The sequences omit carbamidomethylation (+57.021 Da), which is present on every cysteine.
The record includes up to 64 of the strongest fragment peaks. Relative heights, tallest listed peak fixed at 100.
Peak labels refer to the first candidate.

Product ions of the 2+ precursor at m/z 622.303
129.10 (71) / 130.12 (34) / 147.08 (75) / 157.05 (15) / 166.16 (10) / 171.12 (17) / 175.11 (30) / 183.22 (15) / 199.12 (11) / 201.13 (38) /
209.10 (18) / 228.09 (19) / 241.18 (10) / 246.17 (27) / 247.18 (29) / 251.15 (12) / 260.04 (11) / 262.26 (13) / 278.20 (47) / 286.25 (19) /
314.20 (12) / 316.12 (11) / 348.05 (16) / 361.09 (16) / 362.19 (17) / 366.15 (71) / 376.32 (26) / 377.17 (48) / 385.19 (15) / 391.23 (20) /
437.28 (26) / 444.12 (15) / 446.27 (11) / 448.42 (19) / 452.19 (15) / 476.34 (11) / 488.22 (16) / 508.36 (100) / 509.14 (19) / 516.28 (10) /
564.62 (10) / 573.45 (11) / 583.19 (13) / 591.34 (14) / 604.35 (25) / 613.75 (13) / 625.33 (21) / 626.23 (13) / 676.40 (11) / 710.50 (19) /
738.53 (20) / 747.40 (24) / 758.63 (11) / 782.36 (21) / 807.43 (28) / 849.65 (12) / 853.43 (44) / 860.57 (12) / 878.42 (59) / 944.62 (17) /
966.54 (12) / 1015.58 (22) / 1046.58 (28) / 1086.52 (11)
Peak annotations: 147.08 y1 | 278.20 y2 | 391.23 y3 | 591.34 y5 | 807.43 y7 | 878.42 y8 | 1015.58 y9 | 508.36 y9^2 | 366.15 b3 | 437.28 b4 | 782.36 b7 | 853.43 b8 | 966.54 b9 | 129.10 y1-18 | 201.13 a2 | 625.33 a6
Match: DIHATDEAIMK - 99%
Modified residues: none | Formula: C52H86N14O19S | Theoretical neutral mass: 1242.5914 Da | Explained intensity: 45% | Bond coverage: 8 of 10 | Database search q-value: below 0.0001 | Taxon: Mycolicibacterium smegmatis | Observed mass: 1242.591 Da | Order not shown by the fragments: D1-I2, T5-D6

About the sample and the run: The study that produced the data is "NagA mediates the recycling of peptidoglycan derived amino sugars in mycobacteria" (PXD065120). The sample originates from Mycolicibacterium smegmatis. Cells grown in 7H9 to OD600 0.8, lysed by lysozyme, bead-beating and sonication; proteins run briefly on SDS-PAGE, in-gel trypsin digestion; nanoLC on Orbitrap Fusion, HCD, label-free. Experimental condition: material: whole cells; medium: Middlebrook 7H9; time: mid-exponential phase (OD600 0.8); genotype: nagA deletion mutant. Protease: trypsin. The experiment used Orbitrap Fusion as its mass spectrometer. Fragment tolerance: 0.5 m/z.